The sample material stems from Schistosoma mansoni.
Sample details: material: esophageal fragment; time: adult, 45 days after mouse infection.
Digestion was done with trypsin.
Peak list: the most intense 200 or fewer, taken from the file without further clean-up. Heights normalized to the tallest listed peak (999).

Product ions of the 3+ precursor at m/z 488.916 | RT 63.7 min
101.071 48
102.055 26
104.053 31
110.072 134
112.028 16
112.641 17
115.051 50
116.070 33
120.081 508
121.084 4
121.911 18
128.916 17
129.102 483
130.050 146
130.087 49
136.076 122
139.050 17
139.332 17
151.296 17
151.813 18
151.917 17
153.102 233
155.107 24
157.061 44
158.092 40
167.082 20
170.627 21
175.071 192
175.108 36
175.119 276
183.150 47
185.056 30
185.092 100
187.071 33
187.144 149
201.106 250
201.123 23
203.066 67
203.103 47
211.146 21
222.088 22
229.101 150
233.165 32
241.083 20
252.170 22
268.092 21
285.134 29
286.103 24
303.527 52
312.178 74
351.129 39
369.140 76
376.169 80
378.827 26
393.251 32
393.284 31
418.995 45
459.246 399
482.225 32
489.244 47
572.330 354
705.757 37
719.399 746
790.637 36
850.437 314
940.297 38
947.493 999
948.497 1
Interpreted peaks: 175.119: y1; 312.178: y2; 459.246: y3; 572.330: y4; 719.399: y5; 850.437: y6; 947.493: y7; 203.066: b2; 158.092: y1-NH3; 185.056: b2-H2O; 286.103: b3-H2O; 175.071: a2; 175.108: int(TT-CO); 183.150: int(IP-CO); 185.092: int(TT-H2O); 201.106: int(PM-CO); 203.103: int(TT); 211.146: int(IP); 229.101: int(PM); 285.134: int(FH); 376.169: int(PMF); 104.053: M immonium; 110.072: H immonium; 120.081: F immonium; 121.084: F immonium+i; 948.497: y7+i
Possible peptides:
#1 DSTTIPMFIFHR 99%
Modifications: none; Calculated monoisotopic mass: 1463.7231 Da; Explained intensity: 69%; Bonds covered: 8 of 11; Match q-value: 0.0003; Order taken from the database: D1-S2, T3-I5